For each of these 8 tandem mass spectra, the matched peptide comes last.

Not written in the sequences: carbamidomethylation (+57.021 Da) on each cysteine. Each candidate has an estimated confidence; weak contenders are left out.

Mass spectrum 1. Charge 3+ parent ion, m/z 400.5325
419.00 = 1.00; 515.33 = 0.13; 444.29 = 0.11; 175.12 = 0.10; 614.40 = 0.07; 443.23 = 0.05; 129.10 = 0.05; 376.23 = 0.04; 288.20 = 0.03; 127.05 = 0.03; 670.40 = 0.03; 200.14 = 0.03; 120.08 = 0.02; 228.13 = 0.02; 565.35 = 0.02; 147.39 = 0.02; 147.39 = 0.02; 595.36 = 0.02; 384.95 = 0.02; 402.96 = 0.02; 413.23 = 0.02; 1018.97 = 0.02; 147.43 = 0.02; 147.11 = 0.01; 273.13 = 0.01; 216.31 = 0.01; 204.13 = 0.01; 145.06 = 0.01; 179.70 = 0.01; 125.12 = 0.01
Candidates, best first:
- GDM[Oxidation]EHVAGVLR, 99%
Error: -0.7 ppm
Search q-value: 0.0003
Peak assignments:
515.33,y5
444.29,y4
175.12,y1
614.40,y6
376.23,y7++
288.20,y2
228.13,internal-VAG
145.06,a2

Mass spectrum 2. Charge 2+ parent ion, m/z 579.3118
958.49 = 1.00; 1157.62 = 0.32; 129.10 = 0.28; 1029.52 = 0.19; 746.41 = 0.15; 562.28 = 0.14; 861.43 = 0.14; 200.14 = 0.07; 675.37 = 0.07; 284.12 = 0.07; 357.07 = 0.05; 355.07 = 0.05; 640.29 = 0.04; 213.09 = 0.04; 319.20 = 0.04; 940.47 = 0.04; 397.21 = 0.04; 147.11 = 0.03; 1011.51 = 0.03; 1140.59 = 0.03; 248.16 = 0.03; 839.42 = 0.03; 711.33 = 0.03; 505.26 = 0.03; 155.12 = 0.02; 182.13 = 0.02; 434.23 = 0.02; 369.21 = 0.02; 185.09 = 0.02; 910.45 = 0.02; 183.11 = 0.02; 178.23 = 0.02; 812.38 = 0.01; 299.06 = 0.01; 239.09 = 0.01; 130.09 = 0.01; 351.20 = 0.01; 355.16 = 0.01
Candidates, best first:
- KAPDALGADATK, 99%
Error: +0.2 ppm
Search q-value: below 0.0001
Taxon: Trichoplusia ni
Peak assignments:
958.49,y10
1157.62,precursor
129.10,y1-H2O
1029.52,y11
746.41,y8
562.28,y6
861.43,y9
200.14,b2
675.37,y7
284.12,internal-APD
213.09,internal-PD
319.20,y3
940.47,y10-H2O
397.21,internal-PDAL
147.11,y1
1011.51,b11
248.16,y2
839.42,b9
505.26,y5
182.13,b2-H2O
434.23,y4
185.09,internal-PD-CO
183.11,b2-NH3
130.09,y1-NH3
355.16,internal-APDA

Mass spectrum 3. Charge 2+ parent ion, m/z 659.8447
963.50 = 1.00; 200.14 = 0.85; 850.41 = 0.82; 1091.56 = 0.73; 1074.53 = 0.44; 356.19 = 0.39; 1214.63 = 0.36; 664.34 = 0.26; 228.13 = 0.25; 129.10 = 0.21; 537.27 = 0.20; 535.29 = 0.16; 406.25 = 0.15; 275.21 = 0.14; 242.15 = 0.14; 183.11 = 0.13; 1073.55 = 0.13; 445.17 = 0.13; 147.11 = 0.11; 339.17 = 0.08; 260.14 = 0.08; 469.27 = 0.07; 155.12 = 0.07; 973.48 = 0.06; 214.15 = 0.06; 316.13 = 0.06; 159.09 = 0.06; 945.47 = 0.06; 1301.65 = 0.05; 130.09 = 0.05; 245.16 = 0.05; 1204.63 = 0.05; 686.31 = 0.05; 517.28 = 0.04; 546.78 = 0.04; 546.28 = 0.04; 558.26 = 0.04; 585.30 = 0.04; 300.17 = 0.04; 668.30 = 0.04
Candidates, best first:
- NLQLWEEMKK, 99%
Error: -0.2 ppm
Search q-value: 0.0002
Peak assignments:
963.50,y7
200.14,a2
850.41,y6
1091.56,y8
1074.53,y8-NH3
356.19,b3
664.34,y5
228.13,b2
129.10,y1-H2O
537.27,y8-H2O++
535.29,y4
406.25,y3
275.21,y2
242.15,internal-LQ
1073.55,y8-H2O
445.17,internal-WEE
147.11,y1
339.17,b3-NH3
260.14,internal-MK
469.27,b4
214.15,internal-LQ-CO
316.13,internal-WE
159.09,imm. W
130.09,y1-NH3
1204.63,y9
517.28,y4-H2O
546.28,y8++
558.26,internal-LWEE
300.17,internal-LW

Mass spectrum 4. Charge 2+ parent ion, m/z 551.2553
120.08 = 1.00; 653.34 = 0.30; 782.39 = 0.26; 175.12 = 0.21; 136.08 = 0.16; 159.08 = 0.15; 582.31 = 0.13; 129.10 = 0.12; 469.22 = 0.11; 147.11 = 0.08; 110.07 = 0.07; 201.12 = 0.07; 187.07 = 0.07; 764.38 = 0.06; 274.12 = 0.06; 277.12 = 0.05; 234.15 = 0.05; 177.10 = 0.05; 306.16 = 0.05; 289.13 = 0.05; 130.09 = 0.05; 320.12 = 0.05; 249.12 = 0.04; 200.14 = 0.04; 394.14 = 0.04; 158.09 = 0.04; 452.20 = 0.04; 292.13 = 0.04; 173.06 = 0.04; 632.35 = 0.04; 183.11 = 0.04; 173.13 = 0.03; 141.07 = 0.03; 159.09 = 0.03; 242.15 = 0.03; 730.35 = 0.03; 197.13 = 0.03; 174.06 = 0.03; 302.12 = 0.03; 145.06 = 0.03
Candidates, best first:
- DGFEALYMR, 99%
Error: -0.0 ppm
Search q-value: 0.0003
Peak assignments:
120.08,imm. F
653.34,y5
782.39,y6
175.12,y1
136.08,imm. Y
582.31,y4
469.22,y3
764.38,y6-H2O
277.12,internal-FE
306.16,y2
289.13,y2-NH3
320.12,b3
249.12,internal-FE-CO
158.09,y1-NH3
452.20,y3-NH3
292.13,a3
173.06,b2
302.12,b3-H2O
145.06,a2

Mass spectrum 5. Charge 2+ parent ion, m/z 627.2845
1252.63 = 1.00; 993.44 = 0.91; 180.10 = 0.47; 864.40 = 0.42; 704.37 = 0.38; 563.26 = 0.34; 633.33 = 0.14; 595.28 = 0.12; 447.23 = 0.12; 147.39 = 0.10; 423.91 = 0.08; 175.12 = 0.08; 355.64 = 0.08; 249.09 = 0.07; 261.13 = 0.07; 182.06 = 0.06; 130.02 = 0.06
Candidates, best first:
- IM[Oxidation]ECASVSNAR, 99%
Error: +0.4 ppm
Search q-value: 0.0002
Taxon: Trichoplusia ni
Peak assignments:
993.44,y9
864.40,y8
704.37,y7
633.33,y6
447.23,y4
175.12,y1
261.13,b2

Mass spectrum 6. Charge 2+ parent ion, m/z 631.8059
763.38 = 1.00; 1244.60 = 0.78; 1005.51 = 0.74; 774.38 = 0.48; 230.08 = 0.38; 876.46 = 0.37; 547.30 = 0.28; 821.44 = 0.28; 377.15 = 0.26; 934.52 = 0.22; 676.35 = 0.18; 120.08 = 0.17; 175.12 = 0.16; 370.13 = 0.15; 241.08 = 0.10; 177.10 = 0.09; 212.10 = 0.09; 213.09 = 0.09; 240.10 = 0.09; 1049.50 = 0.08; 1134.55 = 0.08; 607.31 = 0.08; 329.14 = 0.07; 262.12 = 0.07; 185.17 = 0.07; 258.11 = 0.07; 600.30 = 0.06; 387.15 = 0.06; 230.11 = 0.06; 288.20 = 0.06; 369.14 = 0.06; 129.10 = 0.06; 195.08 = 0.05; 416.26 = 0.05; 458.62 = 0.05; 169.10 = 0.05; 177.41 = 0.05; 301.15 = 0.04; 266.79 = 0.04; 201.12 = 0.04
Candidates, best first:
- QEELSEMQIR, 99%
Error: -0.0 ppm
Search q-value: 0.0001
Taxon: Trichoplusia ni
Peak assignments:
763.38,y6
1005.51,y8
876.46,y7
547.30,y4
676.35,y5
175.12,y1
370.13,b3-NH3
241.08,b2-NH3
240.10,b2-H2O
1134.55,y9
258.11,b2
387.15,b3
230.11,a2
288.20,y2
369.14,b3-H2O
416.26,y3
201.12,internal-LS

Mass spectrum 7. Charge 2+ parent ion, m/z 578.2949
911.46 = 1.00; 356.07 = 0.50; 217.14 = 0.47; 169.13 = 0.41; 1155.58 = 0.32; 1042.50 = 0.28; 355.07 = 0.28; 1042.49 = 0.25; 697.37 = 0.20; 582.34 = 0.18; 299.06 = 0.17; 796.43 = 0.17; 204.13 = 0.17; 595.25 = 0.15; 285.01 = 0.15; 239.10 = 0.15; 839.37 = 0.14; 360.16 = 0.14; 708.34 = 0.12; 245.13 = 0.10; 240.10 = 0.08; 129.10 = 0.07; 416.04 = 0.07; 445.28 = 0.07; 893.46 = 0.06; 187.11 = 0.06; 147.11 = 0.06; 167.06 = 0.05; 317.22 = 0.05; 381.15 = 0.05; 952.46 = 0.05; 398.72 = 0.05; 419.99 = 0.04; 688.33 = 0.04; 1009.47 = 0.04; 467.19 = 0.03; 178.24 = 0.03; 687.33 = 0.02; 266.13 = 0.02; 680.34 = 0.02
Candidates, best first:
- LMDVDHQIGK, 99%
Error: -0.1 ppm
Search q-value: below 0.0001
Taxon: Trichoplusia ni
Peak assignments:
911.46,y8
217.14,a2
1155.58,precursor
1042.50,y9
697.37,y6
582.34,y5
796.43,y7
204.13,y2
839.37,b7
360.16,b3
245.13,b2
129.10,y1-H2O
445.28,y4
893.46,y8-H2O
187.11,y2-NH3
147.11,y1
317.22,y3
381.15,internal-DHQ
952.46,b8
398.72,y7++
1009.47,b9
467.19,internal-DVDH
266.13,internal-HQ
680.34,y6-NH3

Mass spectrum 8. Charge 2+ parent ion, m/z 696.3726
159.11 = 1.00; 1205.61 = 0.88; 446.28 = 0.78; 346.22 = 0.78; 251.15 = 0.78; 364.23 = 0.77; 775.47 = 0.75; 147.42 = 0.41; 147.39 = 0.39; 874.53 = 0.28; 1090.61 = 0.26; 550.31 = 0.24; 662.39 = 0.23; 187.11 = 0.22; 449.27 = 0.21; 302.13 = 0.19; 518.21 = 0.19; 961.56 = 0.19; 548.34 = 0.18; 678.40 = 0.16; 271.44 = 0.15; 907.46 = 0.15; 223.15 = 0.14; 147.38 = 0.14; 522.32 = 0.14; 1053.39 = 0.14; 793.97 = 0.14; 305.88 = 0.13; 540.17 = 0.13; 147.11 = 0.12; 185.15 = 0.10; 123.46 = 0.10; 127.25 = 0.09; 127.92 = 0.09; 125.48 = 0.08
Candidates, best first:
- SVDESVLNVSSKK, 99%
Error: +0.2 ppm
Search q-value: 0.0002
Peak assignments:
159.11,a2
775.47,y7
874.53,y8
1090.61,y10
662.39,y6
187.11,b2
449.27,y4
302.13,b3
518.21,b5
961.56,y9
548.34,y5
147.11,y1

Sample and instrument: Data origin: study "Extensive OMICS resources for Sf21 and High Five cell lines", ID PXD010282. Species in the dataset: Spodoptera frugiperda and Trichoplusia ni. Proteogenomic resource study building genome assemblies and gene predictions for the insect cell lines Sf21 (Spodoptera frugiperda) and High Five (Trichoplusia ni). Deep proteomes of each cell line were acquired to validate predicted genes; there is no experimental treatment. Proteolytic enzyme: trypsin. Fragment peaks have been charge-reduced to 1+ wherever their charge could be determined.